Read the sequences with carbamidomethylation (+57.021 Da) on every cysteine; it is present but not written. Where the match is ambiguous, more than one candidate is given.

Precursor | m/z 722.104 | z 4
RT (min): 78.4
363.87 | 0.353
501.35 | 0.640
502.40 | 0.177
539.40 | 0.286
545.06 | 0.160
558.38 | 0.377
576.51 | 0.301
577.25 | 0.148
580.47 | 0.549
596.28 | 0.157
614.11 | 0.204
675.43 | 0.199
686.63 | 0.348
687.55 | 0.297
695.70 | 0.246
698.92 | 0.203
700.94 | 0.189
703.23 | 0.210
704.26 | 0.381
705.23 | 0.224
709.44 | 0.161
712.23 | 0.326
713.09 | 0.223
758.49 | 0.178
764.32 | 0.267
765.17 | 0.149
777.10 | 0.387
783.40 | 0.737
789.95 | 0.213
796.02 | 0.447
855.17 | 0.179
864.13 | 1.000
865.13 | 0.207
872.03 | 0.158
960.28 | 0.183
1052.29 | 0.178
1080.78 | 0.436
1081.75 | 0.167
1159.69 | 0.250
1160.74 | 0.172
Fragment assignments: 864.13: y19^2+, 783.40: y9, 501.35: y5, 1080.78: b25^2+, 558.38: y6, 363.87: y8^2+, 576.51: y19^3+, 539.40: b6, 764.32: y26^3+, 1159.69: b14, 675.43: b8-H2O or y23^3+, 855.17: y19-H2O^2+, 1052.29: b24^2+, 502.40: y5 isotope, 1160.74: b14 isotope, 709.44: y8-NH3, 545.06: b13^2+, 596.28: b7
Leading candidate: GLTGPIGPP(+15.99)GPAGAP(+15.99)GDKGESGP(+15.99)SGPAGPTGAR
ID confidence: 0.35
Observed mass: 2884.387 Da

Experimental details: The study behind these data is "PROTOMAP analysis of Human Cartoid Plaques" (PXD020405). The material is from Homo sapiens. Experimental condition: material: carotid atherosclerotic plaque tissue; clinical group: carotid atherosclerosis; method: SDS-PAGE in-gel tryptic digest, label-free LC-MS/MS; fraction: gel band 1. Enzymatic digestion was performed using trypsin. Peptides were fragmented with CID. Fragments were measured at unit resolution, so match them within 0.5 m/z.